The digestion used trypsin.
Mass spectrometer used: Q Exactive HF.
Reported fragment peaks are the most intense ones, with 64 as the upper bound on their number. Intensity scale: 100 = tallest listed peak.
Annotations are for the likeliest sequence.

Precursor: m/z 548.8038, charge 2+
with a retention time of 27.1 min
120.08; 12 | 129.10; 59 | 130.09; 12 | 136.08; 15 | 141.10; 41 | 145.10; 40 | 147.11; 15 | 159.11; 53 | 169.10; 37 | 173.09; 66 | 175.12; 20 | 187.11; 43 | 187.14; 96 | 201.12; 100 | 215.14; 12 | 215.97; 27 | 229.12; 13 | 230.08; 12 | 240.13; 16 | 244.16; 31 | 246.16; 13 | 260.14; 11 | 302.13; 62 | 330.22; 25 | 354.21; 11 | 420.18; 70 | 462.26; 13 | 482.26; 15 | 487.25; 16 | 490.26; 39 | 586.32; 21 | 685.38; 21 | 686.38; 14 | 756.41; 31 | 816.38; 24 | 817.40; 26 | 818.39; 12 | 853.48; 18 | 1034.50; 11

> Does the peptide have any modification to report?
No, nothing to report.

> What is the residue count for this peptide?
The peptide has 11 residues.

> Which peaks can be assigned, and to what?
147.11  y1 +K
244.16  y2 +P
487.25  y4 +DQ
586.32  y5 +V
685.38  y6 +V
756.41  y7 +A
853.48  y8 +P
173.09  b2 +TA
129.10  y1-H2O
130.09  y1-NH3
354.21  y3-H2O
145.10  a2
240.13  int AAP
482.26  int PAVVD

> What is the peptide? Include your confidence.
TAAPAVVDQPK - 99%

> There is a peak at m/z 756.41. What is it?
Identity of m/z 756.41: y7 - the last 7 residues (AVVDQPK), charge 1+.